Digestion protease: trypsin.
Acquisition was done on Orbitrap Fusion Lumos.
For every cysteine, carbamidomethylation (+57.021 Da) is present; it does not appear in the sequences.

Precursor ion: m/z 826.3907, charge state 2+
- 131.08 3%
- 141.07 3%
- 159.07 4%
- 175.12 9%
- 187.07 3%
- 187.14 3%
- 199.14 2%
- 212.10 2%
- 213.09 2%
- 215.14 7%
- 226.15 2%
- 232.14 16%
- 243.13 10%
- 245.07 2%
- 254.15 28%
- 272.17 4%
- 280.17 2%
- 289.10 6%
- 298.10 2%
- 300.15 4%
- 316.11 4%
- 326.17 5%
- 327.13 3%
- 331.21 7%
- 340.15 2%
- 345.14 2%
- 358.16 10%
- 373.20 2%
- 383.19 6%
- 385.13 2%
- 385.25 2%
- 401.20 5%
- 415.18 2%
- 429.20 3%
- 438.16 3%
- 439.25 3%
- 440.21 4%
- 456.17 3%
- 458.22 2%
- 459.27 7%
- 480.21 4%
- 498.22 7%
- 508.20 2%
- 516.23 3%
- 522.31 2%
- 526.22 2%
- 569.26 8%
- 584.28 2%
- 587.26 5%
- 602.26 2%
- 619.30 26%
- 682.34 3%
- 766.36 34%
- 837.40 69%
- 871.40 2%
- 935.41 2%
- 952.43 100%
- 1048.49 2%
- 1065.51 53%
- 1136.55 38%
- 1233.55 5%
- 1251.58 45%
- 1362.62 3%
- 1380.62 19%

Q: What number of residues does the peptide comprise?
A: Residues: 15.

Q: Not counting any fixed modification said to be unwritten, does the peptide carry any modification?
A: No.

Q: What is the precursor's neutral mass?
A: The value is 1650.767 Da, the product of (m/z − 1.00728) and 2.

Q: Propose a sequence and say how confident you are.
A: GTLEDALDAFCQVGR
Reliability: secure

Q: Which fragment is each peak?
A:
* 952.43 = y8
* 837.40 = y7
* 1065.51 = y9
* 1251.58 = y11
* 1136.55 = y10
* 766.36 = y6
* 254.15 = b3-H2O
* 619.30 = y5
* 1380.62 = y12
* 232.14 = y2
* 358.16 = int. LED
* 243.13 = int. LE
* 175.12 = y1
* 569.26 = b6-H2O
* 459.27 = y4
* 498.22 = b5-H2O
* 331.21 = y3
* 215.14 = int. TL
* 383.19 = b4-H2O
* 289.10 = int. CQ
* 587.26 = b6
* 401.20 = b4
* 159.07 = b2
* 300.15 = int. DAL
* 316.11 = int. EDA
* 187.14 = int. TL-CO
* 682.34 = b7-H2O
* 187.07 = int. DA
* 429.20 = int. LEDA
* 131.08 = a2
* 1362.62 = y12-H2O
* 141.07 = b2-H2O
* 516.23 = b5
* 415.18 = int. DALD
* 298.10 = int. EDA-H2O
* 340.15 = int. LED-H2O
* 245.07 = int. ED
* 373.20 = a4
* 1048.49 = y9-NH3

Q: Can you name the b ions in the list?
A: b2, b4, b5 and b6.

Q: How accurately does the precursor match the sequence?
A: Theoretical m/z 826.3909; mass error -0.2 ppm.

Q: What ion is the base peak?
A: m/z: 952.43 | Ion: y8 | Description: the last 8 residues (DAFCQVGR), charge 1+